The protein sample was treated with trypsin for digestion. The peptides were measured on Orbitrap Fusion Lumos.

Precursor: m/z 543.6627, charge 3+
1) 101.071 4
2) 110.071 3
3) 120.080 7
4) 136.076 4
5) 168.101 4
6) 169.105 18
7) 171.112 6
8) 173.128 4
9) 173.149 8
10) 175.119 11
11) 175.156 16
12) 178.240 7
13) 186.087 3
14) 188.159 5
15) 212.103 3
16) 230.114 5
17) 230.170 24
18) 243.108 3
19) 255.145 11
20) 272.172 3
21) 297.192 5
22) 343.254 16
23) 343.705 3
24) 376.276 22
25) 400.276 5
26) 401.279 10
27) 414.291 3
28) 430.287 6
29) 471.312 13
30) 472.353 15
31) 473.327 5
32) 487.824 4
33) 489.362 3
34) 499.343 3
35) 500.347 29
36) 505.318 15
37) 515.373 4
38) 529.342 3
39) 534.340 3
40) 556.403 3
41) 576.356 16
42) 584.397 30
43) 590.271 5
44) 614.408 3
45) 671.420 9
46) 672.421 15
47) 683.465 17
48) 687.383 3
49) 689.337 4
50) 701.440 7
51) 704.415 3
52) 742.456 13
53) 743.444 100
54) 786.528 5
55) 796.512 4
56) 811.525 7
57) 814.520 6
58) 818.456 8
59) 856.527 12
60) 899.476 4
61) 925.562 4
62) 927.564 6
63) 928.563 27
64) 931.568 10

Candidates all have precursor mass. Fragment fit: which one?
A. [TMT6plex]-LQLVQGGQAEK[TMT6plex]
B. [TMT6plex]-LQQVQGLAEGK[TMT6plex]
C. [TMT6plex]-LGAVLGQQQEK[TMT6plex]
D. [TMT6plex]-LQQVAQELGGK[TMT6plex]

The answer is A.

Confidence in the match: very strong, 99%
Peak assignments: 376.276 (y1), 505.318 (y2), 576.356 (y3), 704.415 (y4), 818.456 (y6), 343.254 (b1), 471.312 (b2), 584.397 (b3), 683.465 (b4), 811.525 (b5), 925.562 (b7), 687.383 (y4-NH3), 343.705 (y4-H2O++), 556.403 (a3), 243.108 (int QGG), 101.071 (imm. Q), 230.170 (whole tag)